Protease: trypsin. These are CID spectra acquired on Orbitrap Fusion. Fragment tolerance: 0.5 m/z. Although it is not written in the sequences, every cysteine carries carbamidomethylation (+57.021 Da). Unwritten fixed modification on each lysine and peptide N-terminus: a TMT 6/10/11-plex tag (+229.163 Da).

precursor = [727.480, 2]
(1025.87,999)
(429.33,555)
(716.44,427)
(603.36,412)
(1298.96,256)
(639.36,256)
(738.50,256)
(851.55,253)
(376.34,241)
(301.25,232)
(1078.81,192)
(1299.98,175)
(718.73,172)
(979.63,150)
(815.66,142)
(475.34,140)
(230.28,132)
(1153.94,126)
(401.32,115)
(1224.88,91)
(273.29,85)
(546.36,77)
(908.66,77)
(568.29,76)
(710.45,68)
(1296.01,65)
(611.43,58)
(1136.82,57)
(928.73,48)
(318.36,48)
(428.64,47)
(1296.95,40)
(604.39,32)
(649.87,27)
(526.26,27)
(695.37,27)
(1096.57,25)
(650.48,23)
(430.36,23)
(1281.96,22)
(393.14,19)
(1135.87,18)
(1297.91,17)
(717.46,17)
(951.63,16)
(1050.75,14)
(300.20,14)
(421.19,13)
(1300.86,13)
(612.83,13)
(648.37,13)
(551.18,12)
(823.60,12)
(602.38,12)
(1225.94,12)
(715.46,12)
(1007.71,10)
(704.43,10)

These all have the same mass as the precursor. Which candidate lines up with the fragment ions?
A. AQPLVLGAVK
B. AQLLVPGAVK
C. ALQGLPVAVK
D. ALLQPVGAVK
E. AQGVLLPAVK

Candidate A: AQPLVLGAVK. How many b and y ions does each candidate match? 18 for A, 12 for B, 9 for C, 10 for D and 10 for E.

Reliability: 99%
Peak identities: {"1025.87": "y8", "429.33": "b2", "716.44": "y5", "603.36": "y4", "639.36": "b4", "738.50": "b5", "851.55": "b6", "376.34": "y1", "301.25": "b1", "1078.81": "b9", "718.73": "p-H2O²⁺", "979.63": "b8", "815.66": "y6", "475.34": "y2", "1153.94": "y9", "401.32": "a2", "273.29": "a1", "546.36": "y3", "908.66": "b7", "710.45": "a5", "611.43": "a4", "1136.82": "y9-NH3", "928.73": "y7", "604.39": "y4 iso1", "526.26": "b3", "430.36": "b2 iso1", "717.46": "y5 iso1"}